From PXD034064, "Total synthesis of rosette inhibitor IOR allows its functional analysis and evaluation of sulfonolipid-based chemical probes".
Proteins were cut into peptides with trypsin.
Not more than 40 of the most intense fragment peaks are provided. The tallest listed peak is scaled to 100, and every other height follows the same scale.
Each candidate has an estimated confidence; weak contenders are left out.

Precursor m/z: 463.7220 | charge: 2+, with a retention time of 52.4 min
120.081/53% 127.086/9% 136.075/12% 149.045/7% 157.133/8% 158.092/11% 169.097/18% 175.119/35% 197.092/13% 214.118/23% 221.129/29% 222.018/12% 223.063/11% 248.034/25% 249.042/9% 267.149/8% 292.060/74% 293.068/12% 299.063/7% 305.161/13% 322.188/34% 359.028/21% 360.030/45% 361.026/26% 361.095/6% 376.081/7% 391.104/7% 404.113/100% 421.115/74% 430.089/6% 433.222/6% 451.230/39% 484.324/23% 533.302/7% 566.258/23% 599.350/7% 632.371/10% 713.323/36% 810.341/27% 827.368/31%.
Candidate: VNFDEFR
P(correct): 0.99
Mods: none
Chemical formula: C42H59N11O13
Intensity explained: 37%
From protein: EF-hand domain-containing protein (PTSG_06715, F2UEK7)
Residues: 306-312
Species: Salpingoeca rosetta
Measured neutral mass: 925.429 Da
Fragment ions: 120.081 [immonium F], 158.092 [y1-NH3], 175.119 [y1], 197.092 [b2-NH3], 214.118 [b2], 305.161 [y2-NH3], 322.188 [y2], 433.222 [y3-H2O], 451.230 [y3], 566.258 [y4], 713.323 [y5], 810.341 [y6-NH3], 827.368 [y6]